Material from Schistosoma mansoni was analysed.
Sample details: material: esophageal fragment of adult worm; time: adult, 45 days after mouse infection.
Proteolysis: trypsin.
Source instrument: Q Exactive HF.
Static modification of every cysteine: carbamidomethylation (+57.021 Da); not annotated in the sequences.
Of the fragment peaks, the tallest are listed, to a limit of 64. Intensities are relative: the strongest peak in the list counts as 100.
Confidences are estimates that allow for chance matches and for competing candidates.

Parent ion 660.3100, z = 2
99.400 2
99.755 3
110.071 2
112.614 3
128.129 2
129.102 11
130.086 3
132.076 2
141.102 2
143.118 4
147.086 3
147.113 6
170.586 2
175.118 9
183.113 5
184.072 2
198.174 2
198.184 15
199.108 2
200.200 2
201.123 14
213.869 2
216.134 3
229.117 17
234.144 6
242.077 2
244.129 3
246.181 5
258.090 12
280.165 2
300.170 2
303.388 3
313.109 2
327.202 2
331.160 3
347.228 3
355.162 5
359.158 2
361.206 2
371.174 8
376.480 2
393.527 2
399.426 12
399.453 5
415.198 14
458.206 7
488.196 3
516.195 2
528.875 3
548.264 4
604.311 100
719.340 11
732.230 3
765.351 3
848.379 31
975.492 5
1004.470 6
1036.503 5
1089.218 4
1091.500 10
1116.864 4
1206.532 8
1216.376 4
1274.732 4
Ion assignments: y1 = 147.113, y2 = 234.144, y3 = 347.228, y5 = 604.311, y6 = 719.340, y7 = 848.379, y9 = 1004.470, y10 = 1091.500, y11 = 1206.532, b2 = 229.117, y1-H2O = 129.102, y1-NH3 = 130.086, y2-H2O = 216.134, b4-H2O = 355.162, a2 = 201.123, int. SGV = 244.129, int. PC = 258.090, int. DSGV = 359.158, int. PCI = 371.174, int. PCIS = 458.206
Proposed peptide: IDSGVEDPCISK (99%)
Elemental formula: C54H90N14O22S; Theoretical neutral mass: 1318.6075 Da; Precursor error: -1.5 ppm; Source protein: Putative ubiquitin-conjugating enzyme E2r (G4VB90); Protein positions: 252-263; Species: Schistosoma mansoni; Neutral mass: 1318.605 Da